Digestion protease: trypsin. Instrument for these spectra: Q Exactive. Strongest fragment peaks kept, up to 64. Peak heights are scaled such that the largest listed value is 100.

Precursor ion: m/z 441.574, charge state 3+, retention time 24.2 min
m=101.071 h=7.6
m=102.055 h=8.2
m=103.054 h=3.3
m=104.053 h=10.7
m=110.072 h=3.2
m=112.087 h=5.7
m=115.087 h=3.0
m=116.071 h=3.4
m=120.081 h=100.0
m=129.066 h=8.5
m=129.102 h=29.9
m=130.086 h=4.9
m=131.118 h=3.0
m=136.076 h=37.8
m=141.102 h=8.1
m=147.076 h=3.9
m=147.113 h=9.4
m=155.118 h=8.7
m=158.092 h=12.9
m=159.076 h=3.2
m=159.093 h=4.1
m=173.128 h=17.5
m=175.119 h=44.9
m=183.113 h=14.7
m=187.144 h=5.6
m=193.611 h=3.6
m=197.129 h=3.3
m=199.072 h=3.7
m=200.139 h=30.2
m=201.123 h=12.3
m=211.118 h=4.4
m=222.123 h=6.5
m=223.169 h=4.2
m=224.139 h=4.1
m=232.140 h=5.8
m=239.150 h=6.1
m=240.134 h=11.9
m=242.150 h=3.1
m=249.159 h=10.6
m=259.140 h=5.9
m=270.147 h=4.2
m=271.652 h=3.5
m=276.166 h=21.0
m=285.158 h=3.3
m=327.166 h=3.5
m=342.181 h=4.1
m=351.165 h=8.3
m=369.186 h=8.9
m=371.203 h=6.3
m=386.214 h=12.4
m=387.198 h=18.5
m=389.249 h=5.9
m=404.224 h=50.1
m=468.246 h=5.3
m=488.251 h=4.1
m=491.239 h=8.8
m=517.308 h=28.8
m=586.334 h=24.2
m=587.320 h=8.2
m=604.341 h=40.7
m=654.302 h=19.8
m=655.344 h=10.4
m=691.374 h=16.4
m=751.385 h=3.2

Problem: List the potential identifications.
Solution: QKEVFSSLQTR
Match confidence: 99%

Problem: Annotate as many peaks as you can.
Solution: b2-H2O++ at 120.081, y3 at 404.224, y1 at 175.119, y5 at 604.341, y4 at 517.308, y5-H2O at 586.334, y2 at 276.166, y3-NH3 at 387.198, internal-SL-CO at 173.128, y6 at 691.374, internal-SL-H2O at 183.113, y1-NH3 at 158.092, y3-H2O at 386.214, internal-SL at 201.123, b2-NH3 at 240.134, y5-NH3 at 587.320, E immonium at 102.055, a1 at 101.071, b2-H2O at 239.150, y2-NH3 at 259.140, R-NH3 immonium at 112.087, b4-NH3 at 468.246, y3-H2O++ at 193.611, internal-LQ at 242.150

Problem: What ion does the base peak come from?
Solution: m/z 120.081 is identified as b2-H2O++, representing the first 2 residues (QK), charge 2+ after loss of water.